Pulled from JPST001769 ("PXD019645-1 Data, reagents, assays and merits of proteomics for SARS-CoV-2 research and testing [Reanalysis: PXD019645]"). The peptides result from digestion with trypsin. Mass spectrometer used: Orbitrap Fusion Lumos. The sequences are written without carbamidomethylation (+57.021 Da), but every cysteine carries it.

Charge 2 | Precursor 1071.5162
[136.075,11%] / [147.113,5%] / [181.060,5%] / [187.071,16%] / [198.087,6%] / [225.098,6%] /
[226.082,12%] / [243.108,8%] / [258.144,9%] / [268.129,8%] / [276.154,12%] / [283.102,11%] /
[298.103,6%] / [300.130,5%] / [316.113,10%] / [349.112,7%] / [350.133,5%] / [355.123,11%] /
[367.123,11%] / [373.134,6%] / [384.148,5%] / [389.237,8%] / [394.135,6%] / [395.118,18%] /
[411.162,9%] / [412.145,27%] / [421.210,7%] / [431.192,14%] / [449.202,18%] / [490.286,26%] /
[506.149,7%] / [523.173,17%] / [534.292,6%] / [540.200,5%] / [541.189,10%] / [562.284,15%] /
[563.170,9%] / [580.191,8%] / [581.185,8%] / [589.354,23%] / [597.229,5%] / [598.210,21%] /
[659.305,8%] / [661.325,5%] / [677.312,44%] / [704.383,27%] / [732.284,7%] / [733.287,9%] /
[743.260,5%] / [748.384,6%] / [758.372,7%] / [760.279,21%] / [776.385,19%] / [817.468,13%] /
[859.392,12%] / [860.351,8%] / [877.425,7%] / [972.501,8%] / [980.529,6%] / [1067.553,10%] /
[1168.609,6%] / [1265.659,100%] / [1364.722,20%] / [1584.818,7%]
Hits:
#1 QNGEEGYVPTSYIDVTLEK (0.99)
PTMs: none
Molecular formula: C94H144N22O35
Precursor error: +0.7 ppm
Share of listed intensity explained: 69%
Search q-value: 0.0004
Residues the ladder does not order: Q1-N2, G6-Y7
Peak annotations:
147.113  y1
276.154  y2
389.237  y3
490.286  y4
589.354  y5
704.383  y6
817.468  y7
980.529  y8
1067.553  y9
1168.609  y10
1265.659  y11
1364.722  y12
1584.818  y14
243.108  b2
300.130  b3
258.144  y2-H2O
225.098  b2-H2O
226.082  b2-NH3
283.102  b3-NH3
411.162  b4-H2O
412.145  b4-NH3
540.200  b5-H2O
541.189  b5-NH3
597.229  b6-H2O
598.210  b6-NH3
760.279  b7-H2O
860.351  b8-NH3
187.071  internal-GE
298.103  internal-GEE-H2O
316.113  internal-GEE
350.133  internal-EGY
373.134  internal-GEEG
449.202  internal-EGYV
562.284  internal-PTSYI
677.312  internal-PTSYID
136.075  Y immonium